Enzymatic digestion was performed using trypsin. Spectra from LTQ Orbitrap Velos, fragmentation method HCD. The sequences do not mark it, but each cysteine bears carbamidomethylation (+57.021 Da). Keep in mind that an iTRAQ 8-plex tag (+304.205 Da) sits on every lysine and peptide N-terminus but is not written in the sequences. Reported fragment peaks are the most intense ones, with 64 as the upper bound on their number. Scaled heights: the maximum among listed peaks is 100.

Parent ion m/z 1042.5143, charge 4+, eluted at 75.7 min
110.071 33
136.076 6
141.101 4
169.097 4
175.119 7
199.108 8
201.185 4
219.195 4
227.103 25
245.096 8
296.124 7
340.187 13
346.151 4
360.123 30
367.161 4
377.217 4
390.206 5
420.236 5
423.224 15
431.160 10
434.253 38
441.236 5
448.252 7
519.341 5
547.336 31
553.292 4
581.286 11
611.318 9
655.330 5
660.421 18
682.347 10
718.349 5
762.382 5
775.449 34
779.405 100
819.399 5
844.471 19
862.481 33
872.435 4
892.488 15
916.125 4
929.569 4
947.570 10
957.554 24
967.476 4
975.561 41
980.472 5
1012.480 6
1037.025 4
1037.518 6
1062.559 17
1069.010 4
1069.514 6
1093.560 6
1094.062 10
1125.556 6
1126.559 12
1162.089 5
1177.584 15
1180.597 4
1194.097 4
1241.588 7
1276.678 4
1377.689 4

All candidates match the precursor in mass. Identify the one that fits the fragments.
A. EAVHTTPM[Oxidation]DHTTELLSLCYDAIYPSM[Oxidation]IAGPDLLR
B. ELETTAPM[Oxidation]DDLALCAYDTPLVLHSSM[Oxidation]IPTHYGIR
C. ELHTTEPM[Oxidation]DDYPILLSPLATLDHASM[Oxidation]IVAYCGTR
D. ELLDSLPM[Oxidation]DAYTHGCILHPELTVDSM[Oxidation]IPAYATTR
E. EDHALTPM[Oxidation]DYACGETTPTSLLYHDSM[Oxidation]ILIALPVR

D
For the b and y ions, the match counts are 2 for A, 3 for B, 3 for C, 20 for D and 2 for E.

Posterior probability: 0.99
Fragment matches:
175.119	y(1)
377.217	y(3)
448.252	y(4)
611.318	y(5)
682.347	y(6)
779.405	y(7)
390.206	y(7)(2+)
892.488	y(8)
1126.559	y(10)
1241.588	y(11)
434.253	b(1)
547.336	b(2)
660.421	b(3)
775.449	b(4)
862.481	b(5)
975.561	b(6)
1012.480	b(15)(2+)
1069.010	b(16)(2+)
1125.556	b(17)(2+)
1194.097	b(18)(2+)
762.382	y(7)-NH3
1062.559	y(10)-CH4SO
1177.584	y(11)-CH4SO
1377.689	y(13)-CH4SO
844.471	b(5)-H2O
957.554	b(6)-H2O
519.341	a(2)
947.570	a(6)
141.101	internal-PA-CO
169.097	internal-PA
199.108	internal-PE-CO
227.103	internal-PE
245.096	internal-PM[Oxidation]
340.187	internal-PEL
360.123	internal-PM[Oxidation]D
431.160	internal-PM[Oxidation]DA
441.236	internal-PELT
655.330	internal-PELTVD
110.071	H immonium
136.076	Y immonium
1069.514	b(16)(2+) 13C